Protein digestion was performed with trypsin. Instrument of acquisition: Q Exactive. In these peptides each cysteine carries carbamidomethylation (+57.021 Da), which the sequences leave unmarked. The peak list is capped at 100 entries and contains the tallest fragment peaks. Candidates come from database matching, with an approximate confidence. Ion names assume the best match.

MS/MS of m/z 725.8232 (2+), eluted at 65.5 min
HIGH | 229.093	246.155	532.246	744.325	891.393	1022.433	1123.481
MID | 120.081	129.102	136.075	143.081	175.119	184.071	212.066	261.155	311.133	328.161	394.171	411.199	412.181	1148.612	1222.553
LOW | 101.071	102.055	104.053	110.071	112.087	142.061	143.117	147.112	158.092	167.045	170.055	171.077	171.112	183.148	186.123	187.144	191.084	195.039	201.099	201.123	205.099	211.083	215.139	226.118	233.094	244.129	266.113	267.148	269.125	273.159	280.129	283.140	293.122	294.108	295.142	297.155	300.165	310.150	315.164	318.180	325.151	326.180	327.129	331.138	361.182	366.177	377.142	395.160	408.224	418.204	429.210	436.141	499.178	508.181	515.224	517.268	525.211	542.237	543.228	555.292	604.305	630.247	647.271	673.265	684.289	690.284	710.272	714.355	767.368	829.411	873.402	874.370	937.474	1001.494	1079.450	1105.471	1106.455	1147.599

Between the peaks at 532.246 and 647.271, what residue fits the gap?
Between the peaks lies a gap of 115.025, matching aspartate (D), for which the residue mass is 115.027.

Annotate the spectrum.
104.053 [M immonium]; 112.087 [R-NH3 immonium]; 120.081 [F immonium]; 158.092 [y1-NH3]; 175.119 [y1]; 201.099 [a2]; 201.123 [int(VT)]; 205.099 [int(TM-CO)]; 211.083 [b2-H2O]; 212.066 [b2-NH3]; 229.093 [b2]; 233.094 [int(TM)]; 246.155 [y2]; 297.155 [int(NVT-H2O)]; 300.165 [a3]; 310.150 [b3-H2O]; 311.133 [b3-NH3]; 315.164 [int(NVT)]; 327.129 [int(PDN)]; 328.161 [b3]; 361.182 [y3]; 411.199 [b4-H2O]; 412.181 [b4-NH3]; 418.204 [y4]; 429.210 [b4]; 499.178 [int(PDNGD)]; 515.224 [y5-NH3]; 532.246 [y5]; 542.237 [b5-H2O]; 630.247 [y6-NH3]; 647.271 [y6]; 690.284 [b6-NH3]; 744.325 [y7]; 874.370 [y8-NH3]; 891.393 [y8]; 1022.433 [y9]; 1105.471 [y10-H2O]; 1106.455 [y10-NH3]; 1123.481 [y10]; 1222.553 [y11]

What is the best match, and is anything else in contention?
NNVTMFPDNGDAR, probability 99%

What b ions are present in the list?
b2, b3 and b4.

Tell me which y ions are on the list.
y1, y2, y3, y4, y5, y6, y7, y8, y9, y10 and y11.